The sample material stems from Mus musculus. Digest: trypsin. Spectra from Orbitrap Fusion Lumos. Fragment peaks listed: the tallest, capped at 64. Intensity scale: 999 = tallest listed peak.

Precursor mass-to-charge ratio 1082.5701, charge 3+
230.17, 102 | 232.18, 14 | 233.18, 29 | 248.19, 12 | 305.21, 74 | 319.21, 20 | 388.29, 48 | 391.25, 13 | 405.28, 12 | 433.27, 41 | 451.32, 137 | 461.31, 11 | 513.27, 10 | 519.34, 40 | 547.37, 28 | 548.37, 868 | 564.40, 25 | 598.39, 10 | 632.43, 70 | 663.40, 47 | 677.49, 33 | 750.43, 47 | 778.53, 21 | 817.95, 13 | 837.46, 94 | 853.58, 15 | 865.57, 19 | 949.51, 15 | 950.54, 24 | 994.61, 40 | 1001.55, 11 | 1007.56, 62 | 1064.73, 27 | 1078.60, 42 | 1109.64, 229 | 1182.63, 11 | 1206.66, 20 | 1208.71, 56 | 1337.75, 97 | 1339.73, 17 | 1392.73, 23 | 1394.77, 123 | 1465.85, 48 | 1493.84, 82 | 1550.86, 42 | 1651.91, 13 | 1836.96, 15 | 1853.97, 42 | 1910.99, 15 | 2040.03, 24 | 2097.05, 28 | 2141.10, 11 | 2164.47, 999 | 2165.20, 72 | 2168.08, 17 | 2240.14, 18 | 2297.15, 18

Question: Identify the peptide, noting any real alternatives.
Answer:
1. (tmtpro)-QK(tmtpro)EDVEGVGTSDGEGAAGLSSDPK(tmtpro) (prob. 0.99)

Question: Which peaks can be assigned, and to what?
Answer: [(548.37, "y2"), (1109.64, "b4"), (451.32, "y1"), (1394.77, "b7"), (1337.75, "b6"), (837.46, "y5"), (1493.84, "b8"), (305.21, "whole tag"), (1007.56, "y7"), (1208.71, "b5"), (1465.85, "a8"), (663.40, "y3"), (750.43, "y4"), (1078.60, "y8"), (1550.86, "b9"), (1853.97, "b12"), (433.27, "b1"), (994.61, "b3"), (2097.05, "b15"), (950.54, "y6"), (2040.03, "b14"), (1392.73, "y12"), (1206.66, "y10"), (865.57, "b2"), (2168.08, "b16"), (1836.96, "b12-NH3"), (1910.99, "b13"), (1651.91, "b10"), (405.28, "a1")]

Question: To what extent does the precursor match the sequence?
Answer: The m/z should be 1082.5700 in theory, so the error is +0.1 ppm.

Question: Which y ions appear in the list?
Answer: y1, y2, y3, y4, y5, y6, y7, y8, y10 and y12.

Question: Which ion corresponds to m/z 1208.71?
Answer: The peak at m/z 1208.71 comes from b5, that is, the first 5 residues (QKEDV), charge 1+.

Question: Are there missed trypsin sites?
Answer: It contains 1, located after K2.